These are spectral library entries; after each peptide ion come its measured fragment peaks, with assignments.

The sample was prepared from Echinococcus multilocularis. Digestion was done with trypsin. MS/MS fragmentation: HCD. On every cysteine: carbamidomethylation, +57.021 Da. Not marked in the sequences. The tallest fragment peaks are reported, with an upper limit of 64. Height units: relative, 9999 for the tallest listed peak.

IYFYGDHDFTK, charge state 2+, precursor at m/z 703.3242
(101.071 1070)
(102.055 564)
(110.072 6279) [immonium H]
(120.081 3745) [immonium F]
(129.103 3952) [y1-H2O]
(130.065 850)
(130.087 1417) [y1-NH3]
(136.076 9999) [immonium Y]
(143.118 696)
(147.113 1998) [y1]
(170.060 479)
(171.113 427)
(173.129 1100)
(175.119 1919)
(186.124 527)
(195.088 395)
(199.108 412)
(201.123 693)
(207.087 601)
(209.104 697)
(215.139 457)
(235.082 552)
(242.149 429)
(248.161 588) [y2]
(249.160 7172) [a2]
(252.109 1382)
(253.090 835)
(258.145 715)
(277.155 4209) [b2]
(283.144 2798) [YF-CO internal]
(302.635 1042)
(311.138 868) [YF internal]
(395.230 654) [y3]
(425.141 838) [GDHD internal]
(436.186 463)
(510.256 837) [y4]
(548.300 413)
(572.211 454)
(588.203 861)
(595.219 613)
(599.392 701)
(647.315 1715) [y5]
(677.332 409)
(694.359 433)
(735.270 1439)
(762.335 390) [y6]
(800.382 423)
(801.356 510) [y7-H2O]
(809.525 1986)
(810.528 3166)
(819.360 2158) [y7]
(854.343 403)
(874.515 399)
(882.342 542)
(924.487 399)
(947.443 461)
(964.418 479) [y8-H2O]
(982.429 2529) [y8]
(1076.502 433)
(1111.479 404) [y9-H2O]
(1129.496 2304) [y9]
(1153.636 610)
(1198.591 804)
(1267.680 691)
Reliability: 0.99

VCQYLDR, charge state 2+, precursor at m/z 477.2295
(70.066 1825)
(72.077 387)
(72.082 9999) [immonium V]
(84.045 966) [immonium Q-NH3]
(84.081 2446)
(86.097 6347) [immonium L/I]
(101.071 1528) [immonium Q]
(110.072 1185)
(112.087 430) [immonium R-NH3]
(115.087 293)
(116.017 341)
(116.071 295)
(117.103 4284)
(120.081 1252)
(129.102 2683)
(130.086 1337)
(133.043 1506) [immonium C(cam)]
(136.076 2278) [immonium Y]
(143.118 1020)
(144.012 363)
(147.113 2190)
(158.093 550) [y1-NH3]
(169.097 410)
(173.128 276)
(175.119 4838) [y1]
(178.065 981)
(181.062 281)
(187.109 275)
(187.143 507)
(198.087 284)
(215.703 1700)
(215.728 541)
(232.111 1095) [a2]
(233.165 369)
(234.145 769)
(239.114 289)
(243.080 1437)
(260.106 2001) [b2]
(260.197 1341)
(273.120 549) [y2-NH3]
(289.094 1067) [CQ internal]
(290.146 1084) [y2]
(302.623 370)
(302.666 767)
(364.671 330)
(366.176 394)
(386.205 403) [y3-NH3]
(403.228 1374) [y3]
(410.175 272)
(438.250 270)
(444.255 389)
(452.157 371) [CQY internal]
(557.339 450)
(566.294 3440) [y4]
(581.268 289)
(625.367 349)
(676.344 946) [y5-H2O]
(677.325 1726) [y5-NH3]
(692.406 497)
(694.350 3693) [y5]
(720.396 382)
(739.415 276)
(840.455 319)
(854.382 1525) [y6]
Reliability: 0.99

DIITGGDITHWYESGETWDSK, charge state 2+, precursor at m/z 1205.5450
(187.145 508) [IT-CO internal]
(201.123 9008) [a2]
(215.139 1844) [IT internal]
(216.134 1737) [y2-H2O]
(229.118 8217) [b2]
(234.145 9999) [y2]
(239.114 852) [TH internal]
(296.151 567) [HW-CO internal]
(302.622 588)
(302.665 1484)
(324.147 845) [HW internal]
(331.124 2978) [TGGD internal]
(331.162 567) [y3-H2O]
(342.203 2054) [b3]
(349.172 3952) [y3]
(369.177 799)
(403.160 966) [TWD internal]
(416.213 557)
(426.199 818)
(443.252 1529) [b4]
(444.207 2649)
(527.249 608)
(535.251 3374) [y4]
(557.293 522) [b6]
(618.288 751) [y5-H2O]
(636.298 3225) [y5]
(654.308 934) [b7-H2O]
(672.322 1527) [b7]
(676.254 495)
(682.321 659)
(762.819 574) [y12(2+)]
(767.360 839)
(804.351 500) [y7-H2O]
(822.362 1916) [y7]
(868.410 793)
(909.394 3012) [y8]
(984.920 688)
(990.388 559)
(995.509 538) [a10]
(1005.496 933) [b10-H2O]
(1020.423 762) [y9-H2O]
(1023.513 1865) [b10]
(1031.452 512) [b18(2+)]
(1034.950 1594) [y18(2+)]
(1038.437 2326) [y9]
(1048.560 1572)
(1091.482 1132) [y19(2+)]
(1181.594 1182) [a11]
(1196.544 671) [prec-H2O(2+)]
(1197.027 804) [prec-NH3(2+)]
(1201.497 3967) [y10]
(1209.586 1711) [b11]
(1369.578 499) [y11-H2O]
(1372.634 821) [b12]
(1387.585 3300) [y11]
(1501.690 774) [b13]
(1524.640 1813) [y12]
(1625.682 1722) [y13]
(1626.657 743)
(1774.769 757) [b16]
(1835.751 668)
(1967.855 619) [y17]
(2068.885 666) [y18]
(2176.893 657)
Reliability: 0.99